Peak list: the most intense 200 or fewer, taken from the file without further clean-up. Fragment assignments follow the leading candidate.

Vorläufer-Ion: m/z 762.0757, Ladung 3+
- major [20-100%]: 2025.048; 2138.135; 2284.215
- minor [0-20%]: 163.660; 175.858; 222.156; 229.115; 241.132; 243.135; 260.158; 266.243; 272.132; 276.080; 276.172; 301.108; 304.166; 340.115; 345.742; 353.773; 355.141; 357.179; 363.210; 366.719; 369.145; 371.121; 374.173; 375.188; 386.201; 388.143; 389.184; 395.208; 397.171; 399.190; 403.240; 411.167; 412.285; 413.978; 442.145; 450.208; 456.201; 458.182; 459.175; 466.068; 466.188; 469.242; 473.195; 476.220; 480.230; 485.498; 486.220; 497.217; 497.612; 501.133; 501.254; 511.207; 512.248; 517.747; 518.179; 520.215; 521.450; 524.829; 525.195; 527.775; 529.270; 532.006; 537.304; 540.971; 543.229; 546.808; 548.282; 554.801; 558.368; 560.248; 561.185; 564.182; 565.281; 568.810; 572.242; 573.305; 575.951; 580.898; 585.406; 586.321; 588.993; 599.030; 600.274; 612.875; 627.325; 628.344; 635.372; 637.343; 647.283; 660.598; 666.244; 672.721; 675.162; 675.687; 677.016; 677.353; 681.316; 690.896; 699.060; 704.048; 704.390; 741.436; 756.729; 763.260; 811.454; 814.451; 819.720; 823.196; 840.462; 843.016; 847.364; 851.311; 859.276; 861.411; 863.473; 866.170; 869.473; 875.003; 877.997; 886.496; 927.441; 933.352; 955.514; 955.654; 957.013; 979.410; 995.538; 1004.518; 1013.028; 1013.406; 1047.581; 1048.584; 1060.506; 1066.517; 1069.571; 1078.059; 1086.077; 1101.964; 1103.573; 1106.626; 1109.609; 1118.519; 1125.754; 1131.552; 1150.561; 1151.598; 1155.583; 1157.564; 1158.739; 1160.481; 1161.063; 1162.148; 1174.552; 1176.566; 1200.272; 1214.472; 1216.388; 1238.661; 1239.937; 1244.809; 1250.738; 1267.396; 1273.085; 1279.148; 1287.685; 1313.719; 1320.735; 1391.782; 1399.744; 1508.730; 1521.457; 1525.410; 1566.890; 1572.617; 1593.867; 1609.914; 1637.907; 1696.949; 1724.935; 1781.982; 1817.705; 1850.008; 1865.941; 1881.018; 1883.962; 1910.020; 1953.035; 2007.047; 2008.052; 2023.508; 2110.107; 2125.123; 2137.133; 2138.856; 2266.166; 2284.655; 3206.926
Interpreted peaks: y2+ +LQ 260.158 | y3+ +D 375.188 | y6+ +SGQ 647.283 | y10+ 1174.552 | y19++ 1086.077 | b5+ 529.270 | b6+ +V 628.344 | b7+ +I 741.436 | b8+ +Q 869.473 | b12++ 690.896 | b13+ +W 1566.890 | b14+ +A 1637.907 | b15+ +S 1724.935 | b16+ +G 1781.982 | b17+ +Q 1910.020 | b17++ 955.514 | b18+ +D 2025.048 | b18++ 1013.028 | b19+ +L 2138.135 | b19++ 1069.571 | y2-NH3+ 243.135 | y3-H2O+ 357.179 | y4-NH3+ 486.220 | y5-NH3+ 543.229 | b5-NH3+ 512.248 | b18-H2O+ 2007.047 | b18-NH3++ 1004.518 | a14+ 1609.914 | a15+ 1696.949 | internal DL 229.115 | internal SGQD 388.143 | b18-H2O+ iso1 2008.052
Likeliest peptide: [Acetyl]-ASATRVIQKLRNWASGQDLQ, 0.99
Mods: acetylation on the N-terminus
Formula: C98H162N32O31
Intensity explained: 49%
Cleavages seen: 14 of 19
Organism: Mus musculus
Neutral mass: 2283.205 Da
Order taken from the database: S2-R5, K9-L10, R11-N12

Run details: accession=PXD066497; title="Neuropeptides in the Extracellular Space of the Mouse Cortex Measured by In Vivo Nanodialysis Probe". The specimen is from Mus musculus. These peptides were analyzed without prior protease digestion. Instrument: timsTOF Pro.